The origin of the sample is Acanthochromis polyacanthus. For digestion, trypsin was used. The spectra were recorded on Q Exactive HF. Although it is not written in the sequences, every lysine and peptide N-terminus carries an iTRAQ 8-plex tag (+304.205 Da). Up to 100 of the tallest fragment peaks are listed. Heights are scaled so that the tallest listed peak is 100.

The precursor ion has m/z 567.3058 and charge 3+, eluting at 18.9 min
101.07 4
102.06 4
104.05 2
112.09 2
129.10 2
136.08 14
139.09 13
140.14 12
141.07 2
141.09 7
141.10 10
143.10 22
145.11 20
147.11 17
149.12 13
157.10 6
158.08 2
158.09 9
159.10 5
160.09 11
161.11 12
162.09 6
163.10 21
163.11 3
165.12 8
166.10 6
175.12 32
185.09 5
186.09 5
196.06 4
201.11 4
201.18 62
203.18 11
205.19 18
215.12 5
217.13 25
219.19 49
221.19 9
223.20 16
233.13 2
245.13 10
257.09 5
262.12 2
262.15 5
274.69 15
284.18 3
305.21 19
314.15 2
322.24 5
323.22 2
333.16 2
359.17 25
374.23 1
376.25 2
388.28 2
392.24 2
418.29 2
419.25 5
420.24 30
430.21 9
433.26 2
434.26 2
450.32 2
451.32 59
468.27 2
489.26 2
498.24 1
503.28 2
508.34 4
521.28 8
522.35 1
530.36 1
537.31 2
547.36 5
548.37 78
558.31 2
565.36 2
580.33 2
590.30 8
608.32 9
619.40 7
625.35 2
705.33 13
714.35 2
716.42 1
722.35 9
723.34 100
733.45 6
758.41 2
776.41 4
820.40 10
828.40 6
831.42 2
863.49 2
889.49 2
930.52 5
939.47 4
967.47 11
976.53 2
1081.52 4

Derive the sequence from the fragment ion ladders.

With m/z 567.3058 and charge 3+, the precursor has a neutral mass of 1698.896 Da.

In the y series, reading runs from the C-terminus and begins at water plus a proton (19.018):
y1 451.32: +432.30 = K(+304.21)
y2 548.37: +97.05 = P
y3 619.40: +71.03 = A
y4 733.45: +114.05 = N
From: last y ion; to: whole peptide (MH+); difference: 966.45 = a gap, not read here

In the b series, reading runs from the N-terminus and begins at a proton (1.007):
b1 420.24: +419.23 = D with the terminal +304.21
b2 521.28: +101.04 = T
b3 608.32: +87.04 = S
b4 723.34: +115.02 = D
b5 820.40: +97.06 = P
b6 967.47: +147.07 = F

The matching peptide is DTSDPFNAPK; 1698.904 Da is its calculated mass.

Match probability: 99%
Fragment matches: 723.34 b4 | 548.37 y2 | 451.32 y1 | 420.24 b1 | 359.17 internal PFN | 305.21 tag ion | 274.69 y2++ | 705.33 b4-H2O | 967.47 b6 | 820.40 b5 | 430.21 internal PFNA | 608.32 b3 | 521.28 b2 | 590.30 b3-H2O | 619.40 y3 | 733.45 y4 | 939.47 a6 | 333.16 internal FNA | 503.28 b2-H2O | 392.24 a1 | 863.49 y5-NH3 | 530.36 y2-H2O | 716.42 y4-NH3